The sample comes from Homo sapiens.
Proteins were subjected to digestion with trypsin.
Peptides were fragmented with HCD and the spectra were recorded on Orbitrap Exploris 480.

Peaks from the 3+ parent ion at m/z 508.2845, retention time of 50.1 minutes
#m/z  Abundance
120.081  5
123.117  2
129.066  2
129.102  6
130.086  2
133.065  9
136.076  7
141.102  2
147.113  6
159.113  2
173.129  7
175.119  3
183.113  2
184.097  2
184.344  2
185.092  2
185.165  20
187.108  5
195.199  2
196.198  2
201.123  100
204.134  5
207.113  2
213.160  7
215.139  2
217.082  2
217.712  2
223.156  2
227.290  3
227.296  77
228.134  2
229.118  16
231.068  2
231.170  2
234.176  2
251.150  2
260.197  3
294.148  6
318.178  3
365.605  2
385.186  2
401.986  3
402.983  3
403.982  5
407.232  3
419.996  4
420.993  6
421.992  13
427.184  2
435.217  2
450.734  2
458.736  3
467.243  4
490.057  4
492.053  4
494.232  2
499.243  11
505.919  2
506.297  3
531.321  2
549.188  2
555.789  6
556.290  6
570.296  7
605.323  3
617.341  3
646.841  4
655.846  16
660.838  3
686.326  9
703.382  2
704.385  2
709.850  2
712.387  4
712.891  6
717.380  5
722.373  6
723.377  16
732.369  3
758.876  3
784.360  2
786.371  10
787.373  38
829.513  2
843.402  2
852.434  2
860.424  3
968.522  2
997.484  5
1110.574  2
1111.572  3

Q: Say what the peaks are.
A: y1 at 147.113, y2 at 204.134, y3 at 318.178, y5 at 617.341, y6 at 732.369, y7 at 860.424, y8 at 997.484, y8++ at 499.243, y9 at 1110.574, y9++ at 555.789, y10++ at 605.323, y11++ at 655.846, y12++ at 712.387, b2 at 213.160, y1-H2O at 129.102, y1-NH3 at 130.086, y2-NH3 at 187.108, y7-NH3 at 843.402, y11-H2O++ at 646.841, y12-H2O++ at 703.382, a2 at 185.165, y9++ M+1 at 556.290, y12++ M+1 at 712.891, y9 M+1 at 1111.572

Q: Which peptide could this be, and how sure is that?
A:
1) VLTVLHQDWLNGK: 0.99

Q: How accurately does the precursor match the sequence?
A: Compared with the calculated m/z (508.2841), the error amounts to +0.9 ppm.

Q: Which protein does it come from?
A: Immunoglobulin gamma-1 heavy chain (P0DOX5), residues 307 to 319; number of other genes with the same peptide: 3.

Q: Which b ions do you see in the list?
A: b2.